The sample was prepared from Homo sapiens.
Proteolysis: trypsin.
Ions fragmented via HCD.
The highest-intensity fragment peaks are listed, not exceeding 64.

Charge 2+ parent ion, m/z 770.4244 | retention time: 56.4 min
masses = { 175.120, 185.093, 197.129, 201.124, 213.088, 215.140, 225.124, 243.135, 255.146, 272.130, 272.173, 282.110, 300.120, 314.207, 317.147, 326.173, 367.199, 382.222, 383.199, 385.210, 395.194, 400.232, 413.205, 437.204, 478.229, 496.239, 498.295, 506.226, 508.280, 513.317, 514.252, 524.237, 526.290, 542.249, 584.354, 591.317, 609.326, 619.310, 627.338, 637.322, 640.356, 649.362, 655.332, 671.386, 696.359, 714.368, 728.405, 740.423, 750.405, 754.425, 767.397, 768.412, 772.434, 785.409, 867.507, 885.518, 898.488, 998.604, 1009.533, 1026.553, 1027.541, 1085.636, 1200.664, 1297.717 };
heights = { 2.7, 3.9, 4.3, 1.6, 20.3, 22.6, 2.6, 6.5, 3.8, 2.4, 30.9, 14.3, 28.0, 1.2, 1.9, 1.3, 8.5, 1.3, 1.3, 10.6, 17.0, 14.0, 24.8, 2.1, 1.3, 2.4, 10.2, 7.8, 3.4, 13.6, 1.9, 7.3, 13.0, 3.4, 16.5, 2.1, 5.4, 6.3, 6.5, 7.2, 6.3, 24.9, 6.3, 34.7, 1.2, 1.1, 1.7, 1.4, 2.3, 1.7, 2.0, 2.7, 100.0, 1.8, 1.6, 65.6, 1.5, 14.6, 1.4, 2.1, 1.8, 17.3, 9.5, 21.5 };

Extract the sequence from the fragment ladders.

A neutral mass of 1538.834 Da follows from the precursor at m/z 770.4244 with charge 2+.

For the y series, read from the C-terminus and start from water plus a proton (19.018):
y1 175.120: +156.102 = R
y2 272.173: +97.053 = P
y3 400.232: +128.059 = Q
y4 513.317: +113.085 = L/I
y5 584.354: +71.037 = A
y6 671.386: +87.032 = S
y7 772.434: +101.048 = T
y8 885.518: +113.084 = L/I
y9 998.604: +113.086 = L/I
y10 1085.636: +87.032 = S
y11 1200.664: +115.028 = D
y12 1297.717: +97.053 = P
Final y -> MH+: 242.12 = a gap that may be E + L/I, or K + N (this step gives no order)

We read the b series from the N-terminus, starting from a proton (1.007):
b2 243.135: +242.128 = a gap that may be E + L/I, or K + N (this step gives no order)
b(n) 542.249: +299.114 = a gap of unknown composition
b(n) 655.332: +113.083 = L/I
b(n) 768.412: +113.080 = L/I
b(n) 1027.541: +259.129 = a gap that may be K + M (this step gives no order)

Reading, N- to C-terminus: {242.128}PDSLLTSALQPR (unresolved stretches are given as masses). Leu and Ile weigh the same, so both are written L.

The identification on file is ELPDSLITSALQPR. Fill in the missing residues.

242.128 = EL (calculated 242.127)
Total: 1538.830 Da calculated, 1538.834 Da from the precursor.

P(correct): 0.99
Matched peaks:
- y1, 175.120
- PD-CO internal, 185.093
- SL internal, 201.124
- PD internal, 213.088
- a2, 215.140
- b2-H2O, 225.124
- b2, 243.135
- y2-NH3, 255.146
- y2, 272.173
- PDS-H2O internal, 282.110
- PDS internal, 300.120
- SLI internal, 314.207
- LPD internal, 326.173
- y3-H2O, 382.222
- y3, 400.232
- LPDS internal, 413.205
- b4-H2O, 437.204
- y4, 513.317
- a5, 514.252
- b5-H2O, 524.237
- PDSLI internal, 526.290
- b5, 542.249
- y5, 584.354
- a6, 627.338
- b6-H2O, 637.322
- y12-H2O²⁺, 640.356
- y12²⁺, 649.362
- b6, 655.332
- y6, 671.386
- a7, 740.423
- b7-H2O, 750.405
- y7-H2O, 754.425
- b7, 768.412
- y7, 772.434
- y8-H2O, 867.507
- y8, 885.518
- y9, 998.604
- b10-H2O, 1009.533
- b10, 1027.541
- y10, 1085.636
- y11, 1200.664
- y12, 1297.717